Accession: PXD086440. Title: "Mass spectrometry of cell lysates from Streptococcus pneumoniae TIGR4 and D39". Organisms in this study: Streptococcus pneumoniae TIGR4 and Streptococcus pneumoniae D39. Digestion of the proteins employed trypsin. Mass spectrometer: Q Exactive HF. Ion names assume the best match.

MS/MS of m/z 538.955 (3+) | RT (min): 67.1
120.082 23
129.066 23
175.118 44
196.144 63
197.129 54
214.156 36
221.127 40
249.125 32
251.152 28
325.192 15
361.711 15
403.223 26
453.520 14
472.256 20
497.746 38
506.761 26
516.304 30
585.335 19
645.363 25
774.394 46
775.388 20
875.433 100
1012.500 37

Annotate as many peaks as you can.
120.082 → Imm-F
175.118 → y1
214.156 → a2
325.192 → b3-H2O
403.223 → y3
472.256 → b4-H2O
497.746 → y8-H2O^2+
506.761 → y8^2+
516.304 → y4
585.335 → b5-H2O
645.363 → y5
774.394 → y6
875.433 → y7
1012.500 → y8

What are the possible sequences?
QITFIHTEELVER (confident, 99%)

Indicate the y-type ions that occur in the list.
y1, y3, y4, y5, y6, y7 and y8.

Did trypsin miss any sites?
No missed cleavages.